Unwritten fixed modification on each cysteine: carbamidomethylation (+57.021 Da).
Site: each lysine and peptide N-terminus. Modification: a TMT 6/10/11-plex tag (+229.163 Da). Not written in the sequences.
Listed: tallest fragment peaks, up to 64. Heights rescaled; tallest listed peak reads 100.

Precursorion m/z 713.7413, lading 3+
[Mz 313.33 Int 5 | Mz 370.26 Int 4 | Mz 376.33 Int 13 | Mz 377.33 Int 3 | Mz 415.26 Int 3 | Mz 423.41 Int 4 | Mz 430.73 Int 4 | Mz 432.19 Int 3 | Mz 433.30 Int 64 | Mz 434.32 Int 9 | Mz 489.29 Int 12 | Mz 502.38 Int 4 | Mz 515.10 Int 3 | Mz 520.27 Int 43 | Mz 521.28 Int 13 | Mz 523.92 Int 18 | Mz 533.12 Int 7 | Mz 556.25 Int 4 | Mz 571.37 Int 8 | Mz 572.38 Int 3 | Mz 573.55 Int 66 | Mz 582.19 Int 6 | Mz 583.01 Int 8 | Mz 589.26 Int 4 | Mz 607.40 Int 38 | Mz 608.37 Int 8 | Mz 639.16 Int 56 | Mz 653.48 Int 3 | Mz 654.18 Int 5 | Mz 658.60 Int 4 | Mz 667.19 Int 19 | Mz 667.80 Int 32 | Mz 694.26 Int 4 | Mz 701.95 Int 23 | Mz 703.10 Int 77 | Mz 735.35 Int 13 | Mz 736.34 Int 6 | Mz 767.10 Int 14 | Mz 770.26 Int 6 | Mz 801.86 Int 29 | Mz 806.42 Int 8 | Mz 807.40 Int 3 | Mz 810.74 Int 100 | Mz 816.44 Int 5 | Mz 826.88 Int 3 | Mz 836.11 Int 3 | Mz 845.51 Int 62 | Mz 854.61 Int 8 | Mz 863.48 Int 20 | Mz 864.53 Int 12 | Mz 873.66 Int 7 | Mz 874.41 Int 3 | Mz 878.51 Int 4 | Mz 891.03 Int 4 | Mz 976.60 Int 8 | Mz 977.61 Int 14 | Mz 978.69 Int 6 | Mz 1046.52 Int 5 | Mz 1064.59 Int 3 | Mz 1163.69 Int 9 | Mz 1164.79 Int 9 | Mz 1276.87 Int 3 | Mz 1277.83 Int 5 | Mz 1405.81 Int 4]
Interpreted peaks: [(376.33, "y1 +K"), (433.30, "y2 +G"), (520.27, "y3 +S"), (607.40, "y4 +S"), (735.35, "y5 +Q"), (806.42, "y6 +A"), (863.48, "y7 +G"), (976.60, "y8 +L"), (878.51, "b6"), (977.61, "b7 +V"), (1064.59, "b8 +S"), (1163.69, "b9 +V"), (1276.87, "b10 +L"), (639.16, "b10(2+)"), (667.80, "b11(2+) +G"), (703.10, "b12(2+) +A"), (767.10, "b13(2+) +Q"), (810.74, "b14(2+) +S"), (415.26, "y2-H2O"), (502.38, "y3-H2O"), (523.92, "b8-H2O(2+)"), (573.55, "b9-H2O(2+)"), (873.66, "b16-H2O(2+)"), (377.33, "y1+i"), (434.32, "y2+i"), (521.28, "y3+i"), (608.37, "y4+i"), (736.34, "y5+i"), (807.40, "y6+i"), (864.53, "y7+i"), (978.69, "b7+i")]
Candidate peptides: {"GLDYSLVSVLGAQSSGK": "99%"}
Matched intensity: 71%; Backbone bonds with an ion: 11 of 16; Species: Paratrimastix pyriformis; Measured neutral mass: 2138.202 Da; Residues whose order the peaks leave open: G1-L6

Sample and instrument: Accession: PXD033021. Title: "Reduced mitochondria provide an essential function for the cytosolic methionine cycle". Species: Paratrimastix pyriformis. Experimental condition: material: cells; tmt channels: differential centrifugation subcellular fractions (LOPIT). Proteins were subjected to digestion with trypsin. The fragmentation method was CID, and the measurements were made on Orbitrap Fusion. Expect fragment mass errors of up to 0.5 m/z.